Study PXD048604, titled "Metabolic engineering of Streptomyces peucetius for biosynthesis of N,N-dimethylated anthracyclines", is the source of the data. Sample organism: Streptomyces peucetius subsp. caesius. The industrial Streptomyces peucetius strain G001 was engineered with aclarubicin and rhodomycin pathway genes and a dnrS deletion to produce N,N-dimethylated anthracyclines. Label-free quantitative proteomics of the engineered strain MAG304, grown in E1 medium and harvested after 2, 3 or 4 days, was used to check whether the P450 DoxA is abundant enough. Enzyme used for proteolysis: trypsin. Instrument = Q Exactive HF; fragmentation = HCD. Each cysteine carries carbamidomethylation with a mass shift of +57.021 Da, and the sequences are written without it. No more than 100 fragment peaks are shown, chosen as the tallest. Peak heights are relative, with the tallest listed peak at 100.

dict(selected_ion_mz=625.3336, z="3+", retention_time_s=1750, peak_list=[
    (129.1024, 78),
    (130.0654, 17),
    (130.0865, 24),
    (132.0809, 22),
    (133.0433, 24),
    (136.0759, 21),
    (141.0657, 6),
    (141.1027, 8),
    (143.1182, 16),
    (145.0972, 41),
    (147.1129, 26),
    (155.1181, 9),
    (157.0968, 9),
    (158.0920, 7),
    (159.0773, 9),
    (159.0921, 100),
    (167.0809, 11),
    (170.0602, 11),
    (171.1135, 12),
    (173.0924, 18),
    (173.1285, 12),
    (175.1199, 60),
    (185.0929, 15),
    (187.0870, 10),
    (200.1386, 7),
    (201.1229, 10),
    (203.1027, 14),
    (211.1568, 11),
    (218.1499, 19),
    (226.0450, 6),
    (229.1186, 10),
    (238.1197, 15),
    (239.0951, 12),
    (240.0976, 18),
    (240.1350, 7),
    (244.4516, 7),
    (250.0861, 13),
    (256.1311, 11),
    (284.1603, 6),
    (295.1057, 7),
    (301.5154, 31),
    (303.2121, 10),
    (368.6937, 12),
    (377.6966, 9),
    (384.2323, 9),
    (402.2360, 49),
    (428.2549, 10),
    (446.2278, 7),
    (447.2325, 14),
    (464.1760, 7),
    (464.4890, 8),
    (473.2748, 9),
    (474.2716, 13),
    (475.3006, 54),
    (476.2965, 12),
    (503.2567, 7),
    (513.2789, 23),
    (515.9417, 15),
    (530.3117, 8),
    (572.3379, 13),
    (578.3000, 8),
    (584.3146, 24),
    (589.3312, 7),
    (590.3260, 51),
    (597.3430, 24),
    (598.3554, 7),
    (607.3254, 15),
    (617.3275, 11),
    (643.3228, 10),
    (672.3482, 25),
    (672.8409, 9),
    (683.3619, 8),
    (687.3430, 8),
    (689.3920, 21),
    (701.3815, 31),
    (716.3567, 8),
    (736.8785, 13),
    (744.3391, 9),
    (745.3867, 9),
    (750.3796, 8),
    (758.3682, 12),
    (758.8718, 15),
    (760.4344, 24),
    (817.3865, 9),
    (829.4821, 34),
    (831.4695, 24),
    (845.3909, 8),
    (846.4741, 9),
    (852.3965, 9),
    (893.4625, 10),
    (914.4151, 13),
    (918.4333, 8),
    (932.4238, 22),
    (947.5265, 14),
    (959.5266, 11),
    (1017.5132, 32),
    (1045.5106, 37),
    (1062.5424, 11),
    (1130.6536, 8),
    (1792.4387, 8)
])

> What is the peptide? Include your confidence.
RGGIEACTSIKEVAPSAK - 0.99

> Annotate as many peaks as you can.
129.10 (y1-H2O) | 130.09 (y1-NH3) | 133.04 (imm(C(cam))) | 147.11 (y1) | 200.14 (y2-H2O) | 201.12 (y2-NH3) | 218.15 (y2) | 238.12 (APS-H2O internal) | 256.13 (APS internal) | 384.23 (b4) | 402.24 (y4) | 473.27 (y5) | 513.28 (b5) | 572.34 (y6) | 578.30 (b11-H2O^2) | 584.31 (b6) | 643.32 (b12-NH3^2) | 672.35 (y13-H2O^2) | 672.84 (y13-NH3^2) | 683.36 (y7-H2O) | 701.38 (y7) | 736.88 (b14^2) | 744.34 (b7) | 829.48 (y8) | 845.39 (b8) | 914.42 (b9-H2O) | 932.42 (b9) | 1017.51 (a10) | 1045.51 (b10) | 1130.65 (y11)